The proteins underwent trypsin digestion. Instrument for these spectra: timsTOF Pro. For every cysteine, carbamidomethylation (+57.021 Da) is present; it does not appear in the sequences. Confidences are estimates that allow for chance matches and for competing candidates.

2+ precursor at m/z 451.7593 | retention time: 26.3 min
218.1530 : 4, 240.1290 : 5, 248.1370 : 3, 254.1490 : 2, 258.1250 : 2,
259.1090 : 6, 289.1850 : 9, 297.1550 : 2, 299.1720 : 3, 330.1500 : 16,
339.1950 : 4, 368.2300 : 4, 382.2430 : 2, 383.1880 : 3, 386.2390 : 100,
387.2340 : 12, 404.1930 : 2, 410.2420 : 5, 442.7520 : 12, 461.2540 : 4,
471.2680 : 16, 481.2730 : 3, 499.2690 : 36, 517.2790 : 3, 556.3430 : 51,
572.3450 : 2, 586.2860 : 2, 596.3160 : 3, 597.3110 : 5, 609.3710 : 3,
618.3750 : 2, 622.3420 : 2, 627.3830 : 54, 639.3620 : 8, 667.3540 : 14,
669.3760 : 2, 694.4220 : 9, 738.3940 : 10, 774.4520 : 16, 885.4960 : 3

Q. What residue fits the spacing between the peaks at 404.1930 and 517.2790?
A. The difference is 113.0860, which corresponds to leucine or isoleucine (L/I), residue mass 113.0841.

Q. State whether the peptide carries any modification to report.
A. Modifications to report: none.

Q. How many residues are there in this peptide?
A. Peptide length = 9 residues.

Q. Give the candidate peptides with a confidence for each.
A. QFAGLPAAK - 0.99

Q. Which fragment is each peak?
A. 218.15: y_2, 289.19: y_3, 386.24: y_4, 556.34: y_6, 627.38: y_7, 774.45: y_8, 404.19: b_4, 517.28: b_5, 368.23: y_4-H2O, 258.13: b_2-H2O, 259.11: b_2-NH3, 330.15: b_3-NH3, 499.27: b_5-H2O, 596.32: b_6-H2O, 597.31: b_6-NH3, 667.35: b_7-H2O, 738.39: b_8-H2O, 248.14: a_2, 442.75: parent-H2O^2+

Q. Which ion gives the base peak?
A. You are looking at y_4 at m/z 386.2390, which corresponds to the last 4 residues (PAAK), charge 1+.

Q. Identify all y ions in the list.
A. y2, y3, y4, y6, y7 and y8.